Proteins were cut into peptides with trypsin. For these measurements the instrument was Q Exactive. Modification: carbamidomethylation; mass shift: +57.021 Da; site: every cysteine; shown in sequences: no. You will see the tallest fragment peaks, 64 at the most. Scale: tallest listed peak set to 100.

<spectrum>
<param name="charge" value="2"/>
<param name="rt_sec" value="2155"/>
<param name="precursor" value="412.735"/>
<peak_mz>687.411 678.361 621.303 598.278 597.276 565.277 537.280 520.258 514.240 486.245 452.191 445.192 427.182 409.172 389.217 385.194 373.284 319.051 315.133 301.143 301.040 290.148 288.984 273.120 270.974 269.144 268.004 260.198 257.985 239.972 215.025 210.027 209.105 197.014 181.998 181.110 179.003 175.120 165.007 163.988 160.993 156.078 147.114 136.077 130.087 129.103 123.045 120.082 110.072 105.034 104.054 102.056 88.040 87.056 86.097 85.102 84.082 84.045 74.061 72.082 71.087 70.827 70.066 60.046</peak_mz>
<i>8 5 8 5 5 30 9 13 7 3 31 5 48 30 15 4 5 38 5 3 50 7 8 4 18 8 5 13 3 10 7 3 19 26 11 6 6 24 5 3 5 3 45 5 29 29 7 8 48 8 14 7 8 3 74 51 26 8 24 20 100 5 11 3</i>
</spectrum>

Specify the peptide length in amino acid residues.
Residues: 7.

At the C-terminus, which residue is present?
K, that is, lysine.

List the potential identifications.
HAQDIIK
Probability: 0.99

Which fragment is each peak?
imm(L/I) 86.10
imm(H) 110.07
y1 147.11
b4 452.19
b5 565.28
y1-NH3 130.09
y1-H2O 129.10
imm(K-NH3) 84.08
b2 209.11
y2 260.20
a5 537.28
imm(Q-NH3) 84.05
y6 687.41
imm(D) 88.04
a2 181.11
b6 678.36
y3 373.28
internal-AQD 315.13